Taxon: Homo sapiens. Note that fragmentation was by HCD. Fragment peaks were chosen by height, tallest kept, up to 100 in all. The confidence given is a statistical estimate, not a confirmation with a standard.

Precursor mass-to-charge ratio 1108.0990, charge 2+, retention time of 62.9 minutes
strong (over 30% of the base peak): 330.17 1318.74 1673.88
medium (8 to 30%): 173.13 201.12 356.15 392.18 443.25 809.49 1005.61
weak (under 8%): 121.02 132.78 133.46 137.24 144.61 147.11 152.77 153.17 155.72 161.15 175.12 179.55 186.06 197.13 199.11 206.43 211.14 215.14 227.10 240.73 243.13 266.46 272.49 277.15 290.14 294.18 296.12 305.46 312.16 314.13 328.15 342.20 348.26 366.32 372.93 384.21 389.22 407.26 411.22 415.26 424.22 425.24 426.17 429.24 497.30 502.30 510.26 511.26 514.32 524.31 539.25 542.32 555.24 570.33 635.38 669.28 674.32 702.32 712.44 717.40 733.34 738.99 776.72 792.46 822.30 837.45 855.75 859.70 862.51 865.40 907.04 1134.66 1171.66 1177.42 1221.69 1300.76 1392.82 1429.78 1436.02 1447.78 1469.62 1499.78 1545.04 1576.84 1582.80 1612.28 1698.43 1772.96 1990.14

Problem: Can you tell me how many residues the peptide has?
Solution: 20 amino acid residues.

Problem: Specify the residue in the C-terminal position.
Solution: R, that is, arginine.

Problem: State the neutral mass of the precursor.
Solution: Neutral mass: 2214.183 Da; formula: (m/z − 1.00728) × 2.

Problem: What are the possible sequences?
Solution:
1. SLELVPEEPSEPVPPLIVDR - 0.99

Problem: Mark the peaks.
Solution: 1673.88 (y15), 330.17 (b3), 1318.74 (y12), 1005.61 (y9), 443.25 (b4), 809.49 (y7), 201.12 (b2), 356.15 (internal PEE), 173.13 (a2), 227.10 (internal PE), 1447.78 (y13), 243.13 (internal LE), 175.12 (y1), 294.18 (internal PVP), 502.30 (y4), 425.24 (b4-H2O), 314.13 (internal EPS), 792.46 (y7-NH3), 837.45 (y15²⁺), 389.22 (y3), 635.38 (internal PPLIVD), 199.11 (internal PE-CO), 524.31 (b5-H2O), 312.16 (b3-H2O), 407.26 (internal VPPL), 669.28 (internal PEEPSE), 415.26 (a4), 510.26 (internal PSEPV), 712.44 (y6), 1582.80 (b15-H2O), 514.32 (a5), 1221.69 (y11), 1772.96 (y16), 1429.78 (y13-H2O), 342.20 (internal ELV), 296.12 (internal EPS-H2O), 211.14 (internal PL), 542.32 (b5), 1134.66 (y10), 290.14 (y2), 197.13 (internal VP), 215.14 (internal LE-CO)

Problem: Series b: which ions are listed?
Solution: b2, b3, b4 and b5.